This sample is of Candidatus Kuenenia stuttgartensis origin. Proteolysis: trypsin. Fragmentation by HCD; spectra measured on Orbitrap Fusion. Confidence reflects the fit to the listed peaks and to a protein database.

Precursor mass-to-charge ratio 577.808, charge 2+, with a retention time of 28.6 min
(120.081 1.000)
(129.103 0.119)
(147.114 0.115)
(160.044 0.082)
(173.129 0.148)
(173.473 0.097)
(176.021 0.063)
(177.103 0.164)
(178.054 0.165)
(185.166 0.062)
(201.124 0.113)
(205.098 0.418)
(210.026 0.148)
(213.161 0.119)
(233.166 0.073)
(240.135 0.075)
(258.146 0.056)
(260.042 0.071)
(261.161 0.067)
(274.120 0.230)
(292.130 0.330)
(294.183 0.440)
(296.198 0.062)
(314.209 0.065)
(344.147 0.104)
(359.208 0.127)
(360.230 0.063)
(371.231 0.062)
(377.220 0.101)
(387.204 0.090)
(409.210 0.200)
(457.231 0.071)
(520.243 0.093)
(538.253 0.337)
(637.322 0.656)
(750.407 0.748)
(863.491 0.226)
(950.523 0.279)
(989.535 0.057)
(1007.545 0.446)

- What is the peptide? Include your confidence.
  FGSLLVEDFK (secure)

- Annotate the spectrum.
  imm. F at 120.081, y1-H2O at 129.103, y1 at 147.114, internal SL-CO at 173.129, a2 at 177.103, internal LV-CO at 185.166, internal SL at 201.124, b2 at 205.098, internal LV at 213.161, internal GSL-H2O at 240.135, internal GSL at 258.146, b3-H2O at 274.120, b3 at 292.130, y2 at 294.183, internal SLL-H2O at 296.198, internal SLL at 314.209, internal VED at 344.147, internal GSLL at 371.231, b4-H2O at 387.204, y3 at 409.210, internal LVED at 457.231, y4-H2O at 520.243, y4 at 538.253, y5 at 637.322, y6 at 750.407, y7 at 863.491, y8 at 950.523, y9-H2O at 989.535, y9 at 1007.545

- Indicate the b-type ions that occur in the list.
  b2 and b3.

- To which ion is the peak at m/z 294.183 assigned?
  m/z 294.183 = y2; the last 2 residues (FK), charge 1+.

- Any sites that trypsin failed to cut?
  None present.